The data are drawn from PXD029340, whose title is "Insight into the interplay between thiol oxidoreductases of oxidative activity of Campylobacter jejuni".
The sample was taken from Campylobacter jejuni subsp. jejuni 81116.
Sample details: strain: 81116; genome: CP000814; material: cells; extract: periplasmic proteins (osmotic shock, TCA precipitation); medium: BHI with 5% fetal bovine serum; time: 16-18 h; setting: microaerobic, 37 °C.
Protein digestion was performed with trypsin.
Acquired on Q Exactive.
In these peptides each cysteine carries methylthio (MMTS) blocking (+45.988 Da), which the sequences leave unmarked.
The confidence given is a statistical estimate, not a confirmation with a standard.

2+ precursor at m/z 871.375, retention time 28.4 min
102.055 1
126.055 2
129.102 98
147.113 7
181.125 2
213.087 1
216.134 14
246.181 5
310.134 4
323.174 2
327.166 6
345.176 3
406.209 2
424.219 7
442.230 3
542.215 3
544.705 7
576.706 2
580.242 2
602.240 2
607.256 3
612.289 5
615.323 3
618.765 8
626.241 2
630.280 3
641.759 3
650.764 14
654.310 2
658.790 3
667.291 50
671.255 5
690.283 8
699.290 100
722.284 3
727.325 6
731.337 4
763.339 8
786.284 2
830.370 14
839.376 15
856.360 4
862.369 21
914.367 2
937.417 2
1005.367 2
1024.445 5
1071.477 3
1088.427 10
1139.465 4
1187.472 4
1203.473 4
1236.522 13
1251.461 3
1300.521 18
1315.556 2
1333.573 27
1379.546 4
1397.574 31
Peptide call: ESKPPDSSKDECM[Oxidation]VK
ID confidence: near certain
Not ruled out: none
PTMs: oxidation on M13; Elemental formula: C69H116N18O28S3; Monoisotopic mass: 1740.7369 Da; Bond coverage: 10 of 14; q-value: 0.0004; Source protein: Serotransferrin (TF, Q29443); Measured neutral mass: 1740.735 Da
Peak identities: 102.055 [a1] | 129.102 [y1-H2O] | 147.113 [y1] | 213.087 [internal-PD] | 216.134 [internal-SK] | 246.181 [y2] | 327.166 [b3-H2O] | 345.176 [b3] | 424.219 [b4-H2O] | 442.230 [b4] | 542.215 [y4] | 602.240 [y10(2+)] | 607.256 [y5-CH4SO] | 618.765 [y11-CH4SO(2+)] | 641.759 [y11-H2O(2+)] | 650.764 [y11(2+)] | 654.310 [b6] | 667.291 [y12-CH4SO(2+)] | 671.255 [y5] | 690.283 [y12-H2O(2+)] | 699.290 [y12(2+)] | 722.284 [y6-CH4SO] | 731.337 [y13-CH4SO(2+)] | 763.339 [y13(2+)] | 786.284 [y6] | 839.376 [p-CH4SO(2+)] | 862.369 [p-H2O(2+)] | 937.417 [y8-CH4SO] | 1024.445 [y9-CH4SO] | 1139.465 [y10-CH4SO] | 1203.473 [y10] | 1236.522 [y11-CH4SO] | 1300.521 [y11] | 1333.573 [y12-CH4SO] | 1397.574 [y12]